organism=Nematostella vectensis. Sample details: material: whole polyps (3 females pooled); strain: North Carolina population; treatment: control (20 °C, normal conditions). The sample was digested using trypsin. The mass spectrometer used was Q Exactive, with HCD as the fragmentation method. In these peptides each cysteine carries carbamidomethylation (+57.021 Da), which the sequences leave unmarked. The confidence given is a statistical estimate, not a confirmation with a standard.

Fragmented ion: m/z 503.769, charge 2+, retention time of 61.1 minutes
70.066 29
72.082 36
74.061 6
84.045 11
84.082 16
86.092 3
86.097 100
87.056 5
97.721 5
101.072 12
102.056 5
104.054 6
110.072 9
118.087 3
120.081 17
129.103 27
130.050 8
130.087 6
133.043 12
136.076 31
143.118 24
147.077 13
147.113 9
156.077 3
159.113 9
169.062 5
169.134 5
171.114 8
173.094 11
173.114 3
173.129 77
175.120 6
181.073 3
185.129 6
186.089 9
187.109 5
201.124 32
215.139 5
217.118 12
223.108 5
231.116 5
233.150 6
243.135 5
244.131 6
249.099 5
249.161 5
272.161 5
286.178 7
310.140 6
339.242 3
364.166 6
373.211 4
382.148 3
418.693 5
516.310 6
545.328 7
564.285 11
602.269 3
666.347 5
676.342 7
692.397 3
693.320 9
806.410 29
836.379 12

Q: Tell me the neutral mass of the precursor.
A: M = (m/z − 1.00728) × 2 = 1005.523 Da.

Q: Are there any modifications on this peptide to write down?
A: No modifications to list.

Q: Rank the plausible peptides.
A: TVLESLGCK - very high, 98%

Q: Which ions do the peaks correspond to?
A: 86.097 is immonium L/I, 173.129 is a2, 72.082 is immonium V, 201.124 is b2, 806.410 is y7, 129.103 is y1-18, 143.118 is internal-LG-28, 84.082 is immonium K-17, 133.043 is immonium C(cam), 84.045 is immonium E-18, 564.285 is y5, 693.320 is y6, 147.113 is y1, 171.114 is internal-LG, 74.061 is a1, 130.087 is y1-17, 364.166 is y3, 102.056 is immonium E, 243.135 is internal-LE, 215.139 is internal-LE-28